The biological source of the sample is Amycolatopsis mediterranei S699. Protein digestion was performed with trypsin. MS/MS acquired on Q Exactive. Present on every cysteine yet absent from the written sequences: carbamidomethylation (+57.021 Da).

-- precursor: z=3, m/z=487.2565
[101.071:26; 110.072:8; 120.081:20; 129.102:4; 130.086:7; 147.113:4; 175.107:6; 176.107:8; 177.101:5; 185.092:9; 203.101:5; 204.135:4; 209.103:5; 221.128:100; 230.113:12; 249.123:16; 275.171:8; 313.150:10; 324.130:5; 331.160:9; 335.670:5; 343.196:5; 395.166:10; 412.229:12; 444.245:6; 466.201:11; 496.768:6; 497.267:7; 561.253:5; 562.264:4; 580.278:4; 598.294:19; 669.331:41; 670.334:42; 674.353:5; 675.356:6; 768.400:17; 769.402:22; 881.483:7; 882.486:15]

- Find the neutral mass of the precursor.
  1458.748 Da, i.e. (m/z − 1.00728) × 3.

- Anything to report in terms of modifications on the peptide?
  None.

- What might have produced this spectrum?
  TFTTQLVAGEHAGK
Match confidence: very strong

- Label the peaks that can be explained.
  101.071 imm. Q | 110.072 imm. H | 120.081 imm. F | 129.102 y1-H2O | 130.086 y1-NH3 | 147.113 y1 | 175.107 int(TT-CO) | 185.092 int(TT-H2O) | 203.101 int(TT) | 204.135 y2 | 209.103 int(HA) | 221.128 a2 | 230.113 int(TQ) | 249.123 b2 | 275.171 y3 | 313.150 int(TTQ-H2O) | 324.130 int(GEH) | 331.160 int(TTQ) | 343.196 int(TQL) | 395.166 int(AGEH) | 412.229 y4 | 444.245 int(TTQL) | 580.278 y6-H2O | 598.294 y6 | 669.331 y7 | 674.353 b6-H2O | 768.400 y8 | 881.483 y9

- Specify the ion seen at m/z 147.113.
  m/z 147.113 is y1: the last residue (K), charge 1+.